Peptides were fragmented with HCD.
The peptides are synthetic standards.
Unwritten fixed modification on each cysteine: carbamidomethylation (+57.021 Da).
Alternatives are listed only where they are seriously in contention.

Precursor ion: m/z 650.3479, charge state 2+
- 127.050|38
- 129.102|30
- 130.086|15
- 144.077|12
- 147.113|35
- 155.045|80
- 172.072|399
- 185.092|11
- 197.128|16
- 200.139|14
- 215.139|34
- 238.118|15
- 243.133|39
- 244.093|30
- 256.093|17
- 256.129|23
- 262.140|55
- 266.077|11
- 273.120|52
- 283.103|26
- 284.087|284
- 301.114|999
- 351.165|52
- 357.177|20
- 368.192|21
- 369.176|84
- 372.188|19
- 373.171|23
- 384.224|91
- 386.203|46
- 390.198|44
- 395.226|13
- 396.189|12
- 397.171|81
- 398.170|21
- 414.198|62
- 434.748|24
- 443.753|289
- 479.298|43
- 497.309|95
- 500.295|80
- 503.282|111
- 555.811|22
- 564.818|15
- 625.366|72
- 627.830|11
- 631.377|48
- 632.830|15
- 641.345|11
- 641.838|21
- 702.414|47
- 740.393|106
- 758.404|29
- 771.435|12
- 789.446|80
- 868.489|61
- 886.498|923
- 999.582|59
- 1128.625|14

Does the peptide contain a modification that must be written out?
No, there is none to report.

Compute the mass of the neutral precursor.
1298.681 Da [(m/z − 1.00728) × 2].

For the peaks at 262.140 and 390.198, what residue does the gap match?
The gap amounts to 128.058; the matching residue is glutamine (Q) at residue mass 128.059.

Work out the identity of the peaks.
147.11: y1, 262.14: y2, 390.20: y3, 503.28: y4, 631.38: y5, 702.41: y6, 789.45: y7, 395.23: y7++, 886.50: y8, 443.75: y8++, 999.58: y9, 500.30: y9++, 1128.63: y10, 564.82: y10++, 172.07: b2, 301.11: b3, 414.20: b4, 129.10: y1-H2O, 130.09: y1-NH3, 372.19: y3-H2O, 373.17: y3-NH3, 771.44: y7-H2O, 868.49: y8-H2O, 434.75: y8-H2O++, 555.81: y10-H2O++, 155.05: b2-NH3, 283.10: b3-H2O, 284.09: b3-NH3, 396.19: b4-H2O, 397.17: b4-NH3, 144.08: a2, 273.12: a3, 386.20: a4, 641.35: prec-H2O++, 641.84: prec-NH3++, 185.09: int(PS), 200.14: int(AK), 215.14: int(EL-CO), 238.12: int(PSA-H2O), 243.13: int(EL), 244.09: int(NE), 256.13: int(PSA), 357.18: int(NEL), 384.22: int(PSAK), 497.31: int(PSAKL), 625.37: int(PSAKLQ)

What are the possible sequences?
1) GNELPSAKLQDK, probability 0.99

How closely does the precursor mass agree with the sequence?
m/z (calc) = 650.3488; error = -1.4 ppm.